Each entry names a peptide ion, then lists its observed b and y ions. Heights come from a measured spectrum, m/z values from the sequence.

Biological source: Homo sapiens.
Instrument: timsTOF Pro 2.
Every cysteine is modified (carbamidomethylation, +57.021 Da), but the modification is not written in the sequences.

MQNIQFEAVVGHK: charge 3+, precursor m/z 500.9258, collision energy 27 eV
341.193:79 y3
374.149:88 b3
440.262:58 y4
487.233:43 b4
539.330:55 y5
564.314:88 y10++
610.367:100 y6
615.292:40 b5
621.336:45 y11++
685.365:90 y12++
739.410:57 y7
886.478:38 y8
891.403:56 b7

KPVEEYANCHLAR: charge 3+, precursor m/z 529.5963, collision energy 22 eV
246.156:16 y2
328.668:100 y5++
359.240:46 y3
385.690:81 y6++
409.208:60 b7++
421.208:88 y7++
496.299:31 y4
583.309:48 b5
631.783:91 y10++
656.330:50 y5
729.843:83 y12++
817.409:41 b7
841.410:38 y7
931.452:34 b8
1133.516:33 y9

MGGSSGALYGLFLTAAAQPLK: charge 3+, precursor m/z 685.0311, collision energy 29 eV
357.250:52 y3
556.345:34 y5
627.382:44 y6
661.297:25 b8
698.420:45 y7
799.467:100 y8
881.382:43 b10
912.551:71 y9
961.523:43 y20++
994.466:58 b11
1059.620:31 y10
1141.535:52 b12
1254.619:12 b13
1426.703:25 b15

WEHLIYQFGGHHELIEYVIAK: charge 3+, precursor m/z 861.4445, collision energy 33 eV
316.129:69 b2
331.234:59 y3
453.188:74 b3
566.272:86 b4
607.843:88 y10++
679.356:74 b5
722.408:62 y6
733.394:14 y13++
806.928:100 y14++
835.492:36 y7
870.957:85 y15++
948.576:56 y8
952.489:48 y16++
1009.031:60 y17++
1065.573:79 y18++
1077.016:33 b17++
1126.550:59 b18++
1134.102:25 y19++
1183.092:69 b19++
1214.678:35 y10
1218.610:51 b20++

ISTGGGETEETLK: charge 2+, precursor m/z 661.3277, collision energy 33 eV
201.123:100 b2
361.245:46 y3
490.287:24 y4
602.278:70 b7
720.377:32 y6
849.420:50 y7
963.463:17 y9
1020.484:16 y10
1121.532:44 y11
1208.564:46 y12

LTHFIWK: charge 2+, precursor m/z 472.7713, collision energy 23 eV
333.192:39 y2
352.198:46 b3
446.276:40 y3
499.266:32 b4
593.345:42 y4
612.350:20 b5
730.404:100 y5
798.430:23 b6
831.451:36 y6

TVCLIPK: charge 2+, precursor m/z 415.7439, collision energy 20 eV
244.166:29 y2
357.250:23 y3
361.154:4 b3
470.334:27 y4
474.238:23 b4
630.364:100 y5
684.375:19 b6
729.433:39 y6

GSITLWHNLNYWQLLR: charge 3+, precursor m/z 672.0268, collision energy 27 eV
529.346:100 y4
568.796:95 b10++
650.328:91 b11++
715.425:50 y5
771.902:51 y11++
828.444:74 y12++
878.968:74 y13++
920.481:78 b15++
935.510:79 y14++
992.531:47 y7
1136.585:35 b10

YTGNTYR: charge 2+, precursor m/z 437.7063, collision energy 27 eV
338.182:15 y2
436.183:6 b4
439.230:14 y3
553.273:46 y4
610.294:72 y5
711.342:100 y6

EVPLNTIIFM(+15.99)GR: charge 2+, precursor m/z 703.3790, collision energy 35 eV
379.176:41 y3
526.244:55 y4
639.328:100 y5
752.412:47 y6
853.460:38 y7
967.503:31 y8
1080.587:34 y9
1177.640:46 y10